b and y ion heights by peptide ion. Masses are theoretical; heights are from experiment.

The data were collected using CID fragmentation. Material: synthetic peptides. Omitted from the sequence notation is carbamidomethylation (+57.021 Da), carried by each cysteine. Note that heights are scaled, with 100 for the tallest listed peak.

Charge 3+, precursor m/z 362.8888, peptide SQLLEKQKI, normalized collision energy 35
132.102;1(y1+) 216.098;15(b2+) 258.679;2(y4++) 323.200;2(y5++)
329.182;3(b3+) 379.742;7(y6++) 388.255;1(y3+) 436.284;100(y7++)
478.282;2(b8++) 500.314;7(y8++) 645.393;2(y5+)

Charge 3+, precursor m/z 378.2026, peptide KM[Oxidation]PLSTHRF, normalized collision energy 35
166.086;9(y1+) 230.127;53(y3++) 243.641;3(b4++) 276.138;9(b2+)
280.651;38(y4++) 287.157;6(b5++) 322.187;16(y2+) 324.167;22(y5++)
406.210;6(b7++) 429.235;100(y7++) 459.246;59(y3+) 484.261;34(b8++)
486.274;22(b4+) 502.753;84(y8++) 560.294;25(y4+) 573.307;9(b5+)
647.326;25(y5+)

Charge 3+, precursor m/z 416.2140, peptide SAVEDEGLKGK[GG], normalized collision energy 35
131.081;8(y1++) 159.076;15(b2+) 223.640;2(y3++) 258.145;5(b3+)
261.156;14(y1+) 280.182;2(y4++) 308.692;8(y5++) 373.214;9(y6++)
387.187;8(b4+) 430.727;5(y7++) 446.272;20(y3+) 465.232;1(b9++)
493.743;6(b10++) 495.249;24(y8++) 502.214;11(b5+) 544.783;100(y9++)
559.356;26(y4+) 580.301;6(y10++) 616.378;5(y5+) 631.257;2(b6+)
688.278;8(b7+) 801.362;1(b8+) 860.447;3(y7+)